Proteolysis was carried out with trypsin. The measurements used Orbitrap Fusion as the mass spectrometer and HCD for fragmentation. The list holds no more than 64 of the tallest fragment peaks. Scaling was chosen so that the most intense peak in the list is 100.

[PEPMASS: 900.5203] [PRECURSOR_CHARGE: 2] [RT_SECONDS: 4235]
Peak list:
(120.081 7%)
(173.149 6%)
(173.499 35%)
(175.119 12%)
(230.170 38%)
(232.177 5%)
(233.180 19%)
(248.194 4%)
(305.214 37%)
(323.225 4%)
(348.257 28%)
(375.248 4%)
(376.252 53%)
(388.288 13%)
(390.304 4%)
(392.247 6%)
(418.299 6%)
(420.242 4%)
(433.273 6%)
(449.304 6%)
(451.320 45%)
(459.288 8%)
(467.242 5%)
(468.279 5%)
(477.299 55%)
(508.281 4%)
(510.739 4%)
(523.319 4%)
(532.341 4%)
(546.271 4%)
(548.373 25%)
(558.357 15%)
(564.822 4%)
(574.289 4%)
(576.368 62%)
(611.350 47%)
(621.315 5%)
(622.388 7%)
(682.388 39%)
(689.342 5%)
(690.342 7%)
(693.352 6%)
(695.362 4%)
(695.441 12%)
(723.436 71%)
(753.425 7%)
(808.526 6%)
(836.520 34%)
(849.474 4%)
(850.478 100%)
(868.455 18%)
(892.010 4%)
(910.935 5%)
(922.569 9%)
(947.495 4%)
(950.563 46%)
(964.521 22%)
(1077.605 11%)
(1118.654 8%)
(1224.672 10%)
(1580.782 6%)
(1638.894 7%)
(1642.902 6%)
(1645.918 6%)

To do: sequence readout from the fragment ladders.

The 2+ precursor ion, m/z 900.5203, has neutral mass 1799.026 Da.

y series read C-terminus first; origin at water plus a proton (19.018):
y1 451.320: +432.302 = K(+304.21)
y2 611.350: +160.030 = C(+57.02)
y3 682.388: +71.038 = A
y4 753.425: +71.037 = A
y5 850.478: +97.053 = P
y6 964.521: +114.043 = N
y7 1077.605: +113.084 = L/I
y8 1224.672: +147.067 = F
Interval from the last y ion to the full peptide (MH+): 575.36 = a gap of unknown composition

b ladder, starting at 1.007 for a proton, read from the N-terminus:
b1 376.252: +375.245 = A with the terminal +304.21
b2 477.299: +101.047 = T
b3 576.368: +99.069 = V
b4 723.436: +147.068 = F
b5 836.520: +113.084 = L/I
b6 950.563: +114.043 = N
b8 1118.654: +168.091 = maybe A + P; order not shown
Subtract the last b ion from the whole peptide (MH+, less water): 663.37 = a gap of unknown composition

Record: peptide [TMTpro]-ATVFLNPAAC[Carbamidomethyl]K[TMTpro], matched; mass 1799.026 Da, calculated. The ladders do not distinguish L from I.

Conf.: 99%
Fragment ions: 120.08 is immonium F, 305.21 is intact tag, 348.26 is a1, 376.25 is b1, 449.30 is a2, 451.32 is y1, 459.29 is b2-H2O, 477.30 is b2, 548.37 is a3, 558.36 is b3-H2O, 576.37 is b3, 611.35 is y2, 682.39 is y3, 695.44 is a4, 723.44 is b4, 753.43 is y4, 808.53 is a5, 836.52 is b5, 850.48 is y5, 892.01 is precursor-NH3++, 922.57 is a6, 947.50 is y6-NH3, 950.56 is b6, 964.52 is y6, 1077.61 is y7, 1118.65 is b8, 1224.67 is y8